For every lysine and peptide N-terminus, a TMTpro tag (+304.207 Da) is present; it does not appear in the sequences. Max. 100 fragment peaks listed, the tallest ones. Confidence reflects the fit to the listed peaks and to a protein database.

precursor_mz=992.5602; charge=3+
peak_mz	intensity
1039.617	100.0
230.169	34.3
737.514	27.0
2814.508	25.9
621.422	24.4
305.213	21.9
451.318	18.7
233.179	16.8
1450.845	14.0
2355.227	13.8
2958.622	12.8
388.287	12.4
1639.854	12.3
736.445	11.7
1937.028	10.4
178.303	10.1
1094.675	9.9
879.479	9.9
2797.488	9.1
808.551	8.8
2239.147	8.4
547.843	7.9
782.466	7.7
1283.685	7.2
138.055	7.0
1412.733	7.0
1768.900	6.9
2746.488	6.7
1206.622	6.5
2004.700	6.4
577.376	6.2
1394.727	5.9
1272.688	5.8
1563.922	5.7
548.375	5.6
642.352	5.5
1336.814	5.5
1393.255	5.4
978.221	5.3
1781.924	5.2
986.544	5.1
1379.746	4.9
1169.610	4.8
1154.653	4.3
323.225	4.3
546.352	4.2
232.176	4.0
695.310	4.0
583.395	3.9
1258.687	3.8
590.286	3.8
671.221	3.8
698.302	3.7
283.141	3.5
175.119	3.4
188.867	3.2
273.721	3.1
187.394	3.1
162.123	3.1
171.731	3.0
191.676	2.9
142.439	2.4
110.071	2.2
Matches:
#1 KAGTQIENIEEDFRDGLK | almost certain, 99%
Mods: only the fixed ones
Monoisotopic mass: 2974.6545 Da
Precursor mass error: +1.4 ppm
Matched intensity: 59%
Bond coverage: 14 of 17
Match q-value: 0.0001
Protein: Alpha-actinin-1 (Actn1, Q7TPR4)
Location: 47-64
Fragment assignments: 451.318 [y1] | 621.422 [y3] | 736.445 [y4] | 1039.617 [y6] | 1154.653 [y7] | 1283.685 [y8] | 642.352 [y8^2] | 1412.733 [y9] | 1639.854 [y11] | 1768.900 [y12] | 2239.147 [y17] | 737.514 [b1] | 808.551 [b2] | 1094.675 [b5] | 547.843 [b5^2] | 1336.814 [b7] | 1450.845 [b8] | 1563.922 [b9] | 782.466 [b9^2] | 1937.028 [b12] | 2355.227 [b15] | 1206.622 [b16^2] | 1394.727 [y9-H2O] | 1169.610 [b15-NH3^2] | 986.544 [precursor-H2O^3] | 305.213 [cleaved tag]

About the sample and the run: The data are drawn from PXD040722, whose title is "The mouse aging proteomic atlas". The biological source of the sample is Mus musculus. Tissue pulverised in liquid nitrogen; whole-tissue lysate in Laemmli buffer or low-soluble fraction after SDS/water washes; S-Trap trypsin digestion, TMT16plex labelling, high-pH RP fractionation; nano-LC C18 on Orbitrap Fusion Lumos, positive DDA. Sample details: strain: C57BL/6J; genotype: wild type; mixed in run: ages 6, 15, 24 and 30 months. Digested with trypsin. Which instrument? Orbitrap Fusion Lumos.